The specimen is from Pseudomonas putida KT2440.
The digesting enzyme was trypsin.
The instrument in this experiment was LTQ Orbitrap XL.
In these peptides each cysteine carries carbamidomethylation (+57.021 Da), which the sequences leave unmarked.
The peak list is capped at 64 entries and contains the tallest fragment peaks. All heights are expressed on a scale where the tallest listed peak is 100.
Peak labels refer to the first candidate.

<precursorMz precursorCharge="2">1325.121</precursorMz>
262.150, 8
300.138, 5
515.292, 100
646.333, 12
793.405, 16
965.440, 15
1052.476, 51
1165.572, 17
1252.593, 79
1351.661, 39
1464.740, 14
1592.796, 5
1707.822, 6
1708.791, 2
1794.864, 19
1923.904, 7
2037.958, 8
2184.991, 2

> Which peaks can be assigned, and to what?
262.150 [y2 +SR]; 515.292 [y5 +PGV]; 646.333 [y6 +M]; 793.405 [y7 +F]; 965.440 [y9 +GD]; 1052.476 [y10 +S]; 1165.572 [y11 +L]; 1252.593 [y12 +S]; 1351.661 [y13 +V]; 1464.740 [y14 +L]; 1592.796 [y15 +Q]; 1707.822 [y16 +D]; 1794.864 [y17 +S]; 1923.904 [y18 +E]; 2037.958 [y19 +N]; 2184.991 [y20 +F]; 300.138 [b3-H2O]

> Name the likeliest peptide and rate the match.
  MSVFFNESDQLVSLSGDFMPGVSR (confidence 0.99)

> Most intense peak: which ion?
The peak at m/z 515.292 is the ion y5, which here means the last 5 residues (PGVSR), charge 1+.

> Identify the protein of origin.
Outer membrane protein assembly factor BamE (bamE, Q88DT8), residues 91 to 114.

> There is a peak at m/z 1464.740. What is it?
The peak at m/z 1464.740 belongs to y14, i.e. the last 14 residues (LVSLSGDFMPGVSR), charge 1+.

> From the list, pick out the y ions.
y2, y5, y6, y7, y9, y10, y11, y12, y13, y14, y15, y16, y17, y18, y19 and y20.